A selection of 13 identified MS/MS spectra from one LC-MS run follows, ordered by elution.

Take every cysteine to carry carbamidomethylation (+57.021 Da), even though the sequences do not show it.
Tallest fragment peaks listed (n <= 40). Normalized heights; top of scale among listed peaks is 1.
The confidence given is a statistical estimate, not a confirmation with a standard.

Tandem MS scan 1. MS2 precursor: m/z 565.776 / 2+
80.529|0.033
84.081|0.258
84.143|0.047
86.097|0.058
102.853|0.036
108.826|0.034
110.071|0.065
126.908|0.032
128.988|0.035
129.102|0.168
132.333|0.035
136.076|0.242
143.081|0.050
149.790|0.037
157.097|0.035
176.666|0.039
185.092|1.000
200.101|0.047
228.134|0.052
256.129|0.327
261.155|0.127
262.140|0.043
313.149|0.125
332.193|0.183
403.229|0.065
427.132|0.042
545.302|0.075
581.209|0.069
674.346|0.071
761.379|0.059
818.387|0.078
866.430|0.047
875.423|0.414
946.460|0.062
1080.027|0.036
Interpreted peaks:
261.155 y3 +GGK
332.193 y4 +A
403.229 y5 +A
545.302 y7 +AA
674.346 y8 +E
761.379 y9 +S
875.423 y11 +GG
946.460 y12 +A
185.092 b2 +(+42.01)-AA
256.129 b3 +A
313.149 b4 +G
129.102 y1-H2O
157.097 a2
228.134 a3
143.081 int. AA
200.101 int. AAG
84.081 Imm-K-NH3
First choice: (+42.01)-AAAGGSEAAAAGGK
Est. probability: 0.99
Explained intensity: 76%; Precursor neutral mass: 1129.537 Da

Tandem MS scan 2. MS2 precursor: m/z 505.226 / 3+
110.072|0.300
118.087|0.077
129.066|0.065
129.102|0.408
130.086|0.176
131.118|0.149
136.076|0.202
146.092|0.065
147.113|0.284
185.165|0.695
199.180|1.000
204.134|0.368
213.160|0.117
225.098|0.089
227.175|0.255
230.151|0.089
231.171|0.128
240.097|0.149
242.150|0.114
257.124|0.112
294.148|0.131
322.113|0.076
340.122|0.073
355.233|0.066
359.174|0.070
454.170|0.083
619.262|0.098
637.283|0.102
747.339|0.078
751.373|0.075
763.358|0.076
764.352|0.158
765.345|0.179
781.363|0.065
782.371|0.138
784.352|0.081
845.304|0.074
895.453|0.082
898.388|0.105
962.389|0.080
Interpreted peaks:
147.113 y1 +K
294.148 y2 +M(+15.99)
962.389 y7
213.160 b2 +LV
129.102 y1-H2O
130.086 y1-NH3
230.151 y2-CH4SO
637.283 y5-CH4SO
784.352 y6-CH4SO
898.388 y7-CH4SO
185.165 a2
454.170 int. DSHN
110.072 Imm-H
136.076 Imm-Y
First choice: LVDSHNFDEYM(+15.99)K
Est. probability: 0.90
Explained intensity: 42%; Precursor neutral mass: 1512.656 Da

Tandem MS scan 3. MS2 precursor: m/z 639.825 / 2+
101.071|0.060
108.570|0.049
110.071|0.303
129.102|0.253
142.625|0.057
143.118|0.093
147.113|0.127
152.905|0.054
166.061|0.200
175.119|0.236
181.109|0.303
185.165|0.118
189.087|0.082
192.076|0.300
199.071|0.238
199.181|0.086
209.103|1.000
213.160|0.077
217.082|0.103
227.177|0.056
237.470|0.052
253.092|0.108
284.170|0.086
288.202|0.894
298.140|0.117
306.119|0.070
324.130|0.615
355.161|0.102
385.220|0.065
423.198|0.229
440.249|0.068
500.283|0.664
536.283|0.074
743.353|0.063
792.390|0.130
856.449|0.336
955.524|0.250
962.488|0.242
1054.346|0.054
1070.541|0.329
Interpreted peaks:
175.119 y1 +R
288.202 y2 +L
500.283 y4 +PD
856.449 y7 +LQD
955.524 y8 +V
1070.541 y9 +D
209.103 b2 +AH
324.130 b3 +D
423.198 b4 +V
536.283 b5 +L
385.220 y3-H2O
306.119 b3-H2O
181.109 a2
185.165 int. VL-CO
213.160 int. VL
253.092 int. HD
101.071 Imm-Q
110.071 Imm-H
First choice: AHDVLQDPDLR
Est. probability: 0.99
Explained intensity: 69%; Precursor neutral mass: 1277.635 Da

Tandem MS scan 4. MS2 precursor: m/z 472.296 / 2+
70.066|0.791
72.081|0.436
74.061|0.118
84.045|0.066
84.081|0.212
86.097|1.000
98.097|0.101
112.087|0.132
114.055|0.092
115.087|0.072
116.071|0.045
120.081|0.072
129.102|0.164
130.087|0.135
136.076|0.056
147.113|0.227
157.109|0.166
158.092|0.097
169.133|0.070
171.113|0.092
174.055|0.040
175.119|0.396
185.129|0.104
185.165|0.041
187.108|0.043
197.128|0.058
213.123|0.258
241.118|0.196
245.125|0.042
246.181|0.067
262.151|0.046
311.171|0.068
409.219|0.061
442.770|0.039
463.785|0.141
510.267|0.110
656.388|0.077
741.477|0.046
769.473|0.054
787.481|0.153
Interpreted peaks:
175.119 y1 +R
787.481 y7
656.388 b6
769.473 b7 +L
157.109 y1-H2O
158.092 y1-NH3
741.477 a7
463.785 prec-NH3^2
185.129 int. AL
70.066 Imm-P
86.097 Imm-L/I
112.087 Imm-R-NH3
120.081 Imm-F
First choice: RPFAALLR
Est. probability: 0.85
Runners-up: anything else (0.15)
Explained intensity: 52%; Precursor neutral mass: 942.577 Da

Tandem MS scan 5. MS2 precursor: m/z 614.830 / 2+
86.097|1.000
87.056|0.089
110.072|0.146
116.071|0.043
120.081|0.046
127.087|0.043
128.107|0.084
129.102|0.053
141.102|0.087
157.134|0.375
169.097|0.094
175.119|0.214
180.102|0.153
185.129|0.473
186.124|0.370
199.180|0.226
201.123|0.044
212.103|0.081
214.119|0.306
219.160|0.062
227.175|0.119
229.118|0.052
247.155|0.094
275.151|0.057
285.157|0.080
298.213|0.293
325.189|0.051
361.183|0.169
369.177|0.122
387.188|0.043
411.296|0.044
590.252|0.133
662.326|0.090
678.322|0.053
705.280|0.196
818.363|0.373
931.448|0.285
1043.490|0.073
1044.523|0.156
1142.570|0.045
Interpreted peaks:
175.119 y1 +R
361.183 y3 +GE
590.252 y5 +ND
705.280 y6 +D
818.363 y7 +L
931.448 y8 +I
1044.523 y9 +I
185.129 b2 +AI
298.213 b3 +I
411.296 b4 +I
157.134 a2
199.180 int. II-CO
201.123 int. LD-CO
227.175 int. II
229.118 int. LD
86.097 Imm-L/I
87.056 Imm-N
First choice: AIIILDNDGER
Est. probability: 0.99
Explained intensity: 65%; Precursor neutral mass: 1227.645 Da

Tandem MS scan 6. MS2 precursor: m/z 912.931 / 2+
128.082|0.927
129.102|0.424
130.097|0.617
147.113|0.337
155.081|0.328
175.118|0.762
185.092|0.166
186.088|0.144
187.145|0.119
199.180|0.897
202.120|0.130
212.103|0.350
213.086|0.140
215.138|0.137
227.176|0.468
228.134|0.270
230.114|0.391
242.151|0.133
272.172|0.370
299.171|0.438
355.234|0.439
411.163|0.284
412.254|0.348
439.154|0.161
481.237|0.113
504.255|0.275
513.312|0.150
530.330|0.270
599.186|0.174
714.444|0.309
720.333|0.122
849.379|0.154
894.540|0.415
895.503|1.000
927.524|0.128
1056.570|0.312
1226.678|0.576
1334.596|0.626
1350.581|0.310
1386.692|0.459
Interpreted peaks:
175.118 y1 +R
272.172 y2 +P
513.312 y5 +AGI
927.524 y9
1056.570 y10 +E
1226.678 y12 +GI
1386.692 y13 +C
439.154 b4
599.186 b5 +C
411.163 a4
228.134 int. VAG
242.151 int. AGI
First choice: GEDHCGIESEVVAGIPR
Est. probability: 0.90
Explained intensity: 27%; Precursor neutral mass: 1823.847 Da

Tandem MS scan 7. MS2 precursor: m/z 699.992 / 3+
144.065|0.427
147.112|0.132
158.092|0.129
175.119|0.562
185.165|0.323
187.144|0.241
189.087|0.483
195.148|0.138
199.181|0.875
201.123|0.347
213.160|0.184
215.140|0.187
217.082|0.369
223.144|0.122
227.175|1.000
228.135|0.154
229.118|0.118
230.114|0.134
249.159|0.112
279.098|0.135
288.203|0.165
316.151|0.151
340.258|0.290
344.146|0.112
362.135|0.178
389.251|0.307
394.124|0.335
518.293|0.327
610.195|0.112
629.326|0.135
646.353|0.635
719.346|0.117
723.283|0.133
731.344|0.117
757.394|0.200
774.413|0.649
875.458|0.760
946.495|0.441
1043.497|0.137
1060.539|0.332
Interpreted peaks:
175.119 y1 +R
288.203 y2 +L
389.251 y3 +T
518.293 y4 +E
646.353 y5 +Q
774.413 y6 +Q
875.458 y7 +T
946.495 y8 +A
1060.539 y9 +N
217.082 b2 +DT
610.195 b5 +YDD
723.283 b6 +L
158.092 y1-NH3
629.326 y5-NH3
362.135 b3-H2O
189.087 a2
187.144 int. TL-CO
201.123 int. LS
215.140 int. TL
228.135 int. LN
229.118 int. DL
230.114 int. TQ
279.098 int. YD
316.151 int. DLS
344.146 int. DDL
394.124 int. YDD
First choice: DTYDDLSDLNATQQETLR
Est. probability: 0.99
Explained intensity: 65%; Precursor neutral mass: 2096.954 Da

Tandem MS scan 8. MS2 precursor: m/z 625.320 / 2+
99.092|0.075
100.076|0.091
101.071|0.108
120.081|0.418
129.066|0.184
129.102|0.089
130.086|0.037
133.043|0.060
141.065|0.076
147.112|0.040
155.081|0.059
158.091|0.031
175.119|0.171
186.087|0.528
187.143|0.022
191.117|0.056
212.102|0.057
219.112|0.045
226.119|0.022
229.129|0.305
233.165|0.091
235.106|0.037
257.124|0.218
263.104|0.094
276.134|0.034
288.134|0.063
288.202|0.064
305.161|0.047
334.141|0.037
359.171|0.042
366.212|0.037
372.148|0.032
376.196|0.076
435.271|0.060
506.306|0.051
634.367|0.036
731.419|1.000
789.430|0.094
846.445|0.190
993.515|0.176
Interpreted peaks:
175.119 y1 +R
288.202 y2 +I
435.271 y3 +F
506.306 y4 +A
634.367 y5 +Q
731.419 y6 +P
366.212 y6^2
846.445 y7 +D
993.515 y8 +F
129.066 b2 +AG
186.087 b3 +G
257.124 b4 +A
101.071 a2
158.091 a3
229.129 a4
191.117 int. AF-CO
219.112 int. AF
226.119 int. PQ
235.106 int. FD-CO
263.104 int. FD
276.134 int. GAF
334.141 int. AFD
120.081 Imm-F
First choice: AGGAFDPQAFIR
Est. probability: 0.99
Explained intensity: 79%; Precursor neutral mass: 1248.625 Da

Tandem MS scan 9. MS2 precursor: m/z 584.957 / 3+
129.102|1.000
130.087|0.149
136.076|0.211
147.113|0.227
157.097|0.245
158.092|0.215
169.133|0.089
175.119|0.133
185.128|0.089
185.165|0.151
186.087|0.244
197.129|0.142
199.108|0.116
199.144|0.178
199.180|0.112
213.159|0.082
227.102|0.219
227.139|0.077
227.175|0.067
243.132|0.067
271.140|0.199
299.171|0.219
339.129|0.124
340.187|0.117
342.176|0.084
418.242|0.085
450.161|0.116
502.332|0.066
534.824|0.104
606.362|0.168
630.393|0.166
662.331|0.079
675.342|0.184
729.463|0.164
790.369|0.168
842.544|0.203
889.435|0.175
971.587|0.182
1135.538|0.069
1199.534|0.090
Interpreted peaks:
147.113 y1 +K
418.242 y3 +RD
675.342 y6 +AAD
790.369 y7 +D
889.435 y8 +V
1199.534 y10 +YM(+15.99)
157.097 b2 +GV
271.140 b3 +N
342.176 b4 +A
130.087 y1-NH3
1135.538 y10-CH4SO
129.102 a2
158.092 int. NA-CO
185.128 int. AI
185.165 int. IV-CO
186.087 int. NA
213.159 int. IV
299.171 int. NAI
136.076 Imm-Y
First choice: GVNAIVYM(+15.99)VDAADRDK
Est. probability: 0.99
Explained intensity: 59%; Precursor neutral mass: 1751.849 Da
Probably co-isolated: VPELVQTILR, charge 2, m/z 584.36; its peaks: y1 175.119, b2 197.129, y4 502.332, y5 630.393, y6 729.463, y7 842.544, y8 971.587

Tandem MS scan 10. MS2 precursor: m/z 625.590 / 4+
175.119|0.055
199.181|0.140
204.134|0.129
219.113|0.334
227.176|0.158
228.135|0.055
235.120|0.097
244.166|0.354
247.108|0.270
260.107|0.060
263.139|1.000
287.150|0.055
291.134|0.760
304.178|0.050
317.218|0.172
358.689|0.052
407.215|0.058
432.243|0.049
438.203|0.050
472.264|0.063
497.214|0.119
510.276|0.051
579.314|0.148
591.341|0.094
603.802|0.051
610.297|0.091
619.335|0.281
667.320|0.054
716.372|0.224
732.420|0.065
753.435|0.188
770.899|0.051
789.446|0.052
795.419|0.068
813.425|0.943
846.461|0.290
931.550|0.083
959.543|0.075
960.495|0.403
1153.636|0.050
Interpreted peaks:
244.166 y2 +PK
753.435 y7
1153.636 y11
770.899 y14^2 +MQQ
304.178 b2 +FR
472.264 b4 +PA
619.335 b5 +F
732.420 b6 +L
789.446 b7 +G
846.461 b8 +G
959.543 b9 +I
287.150 b2-NH3
591.341 a5
931.550 a9
228.135 int. LGG
510.276 int. PPAML
First choice: FRPAFLGGIMQQTGNKPPAMLPK
Est. probability: 0.90
Explained intensity: 25%; Precursor neutral mass: 2498.331 Da

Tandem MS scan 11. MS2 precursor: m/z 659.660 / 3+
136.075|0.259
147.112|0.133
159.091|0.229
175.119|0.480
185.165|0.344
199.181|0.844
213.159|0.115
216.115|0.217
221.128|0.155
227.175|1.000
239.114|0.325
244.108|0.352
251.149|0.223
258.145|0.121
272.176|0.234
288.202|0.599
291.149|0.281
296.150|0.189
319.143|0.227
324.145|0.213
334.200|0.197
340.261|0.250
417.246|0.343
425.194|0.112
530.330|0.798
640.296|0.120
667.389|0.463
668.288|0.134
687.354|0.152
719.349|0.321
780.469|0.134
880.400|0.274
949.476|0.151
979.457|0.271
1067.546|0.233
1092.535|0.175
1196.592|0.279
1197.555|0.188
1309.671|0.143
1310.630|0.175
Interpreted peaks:
175.119 y1 +R
288.202 y2 +L
417.246 y3 +E
530.330 y4 +L
667.389 y5 +H
334.200 y5^2
780.469 y6 +L
1067.546 y9 +GDD
1196.592 y10 +E
1309.671 y11 +L
244.108 b2 +GW
668.288 b5 +THW
216.115 a2
640.296 a5
239.114 int. TH
251.149 int. LH
296.150 int. HW-CO
324.145 int. HW
425.194 int. WTH
159.091 Imm-W
First choice: GWTHWLEGDDLHLELR
Est. probability: 0.99
Explained intensity: 50%; Precursor neutral mass: 1975.958 Da

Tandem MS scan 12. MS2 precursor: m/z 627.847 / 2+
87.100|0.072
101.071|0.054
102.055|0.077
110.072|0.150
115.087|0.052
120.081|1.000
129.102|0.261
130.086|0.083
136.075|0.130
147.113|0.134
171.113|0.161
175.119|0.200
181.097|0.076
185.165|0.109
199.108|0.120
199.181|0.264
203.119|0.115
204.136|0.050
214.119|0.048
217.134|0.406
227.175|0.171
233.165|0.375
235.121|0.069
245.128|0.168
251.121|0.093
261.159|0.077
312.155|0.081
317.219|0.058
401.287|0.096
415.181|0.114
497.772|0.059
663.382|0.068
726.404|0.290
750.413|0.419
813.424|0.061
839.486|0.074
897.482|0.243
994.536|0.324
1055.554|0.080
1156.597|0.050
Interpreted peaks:
175.119 y1 +R
401.287 y3 +II
663.382 y5 +FD
750.413 y6 +S
897.482 y7 +F
994.536 y8 +P
497.772 y8^2
261.159 b2 +FL
233.165 a2
199.181 int. II-CO
217.134 int. PF-CO
227.175 int. II
245.128 int. PF
120.081 Imm-F
First choice: FLPFSFDIIR
Est. probability: 0.99
Explained intensity: 59%; Precursor neutral mass: 1253.679 Da

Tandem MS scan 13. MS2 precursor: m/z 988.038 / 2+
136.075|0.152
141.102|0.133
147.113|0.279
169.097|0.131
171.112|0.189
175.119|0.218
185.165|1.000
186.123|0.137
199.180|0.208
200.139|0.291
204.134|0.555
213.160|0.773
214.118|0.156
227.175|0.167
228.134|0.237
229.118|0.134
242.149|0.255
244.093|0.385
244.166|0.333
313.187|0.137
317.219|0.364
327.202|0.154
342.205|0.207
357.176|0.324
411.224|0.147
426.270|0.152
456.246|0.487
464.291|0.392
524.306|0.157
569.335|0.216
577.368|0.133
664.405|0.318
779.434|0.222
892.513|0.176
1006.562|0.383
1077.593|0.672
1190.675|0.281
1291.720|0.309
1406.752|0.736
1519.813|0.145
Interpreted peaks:
147.113 y1 +K
204.134 y2 +G
317.219 y3 +L
464.291 y4 +F
577.368 y5 +L
664.405 y6 +S
779.434 y7 +D
892.513 y8 +L
1006.562 y9 +N
1077.593 y10 +A
1190.675 y11 +L
1291.720 y12 +T
1406.752 y13 +D
1519.813 y14 +I
213.160 b2 +VI
342.205 b3 +E
456.246 b4 +N
569.335 b5 +I
186.123 y2-H2O
185.165 a2
171.112 int. LG
200.139 int. NI-CO
228.134 int. NI
229.118 int. ID
244.093 int. EN
357.176 int. IEN
First choice: VIENIDTLANLDSLFLGK
Est. probability: 0.99
Explained intensity: 79%; Precursor neutral mass: 1974.061 Da

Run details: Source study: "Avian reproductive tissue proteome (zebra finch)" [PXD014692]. Sample species: Taeniopygia guttata. Sample details: run type: fraction series; extract: RIPA buffer protein extract, SDS-PAGE in-gel tryptic digest. Proteolysis: trypsin. Instrument and fragmentation method: Q Exactive, HCD.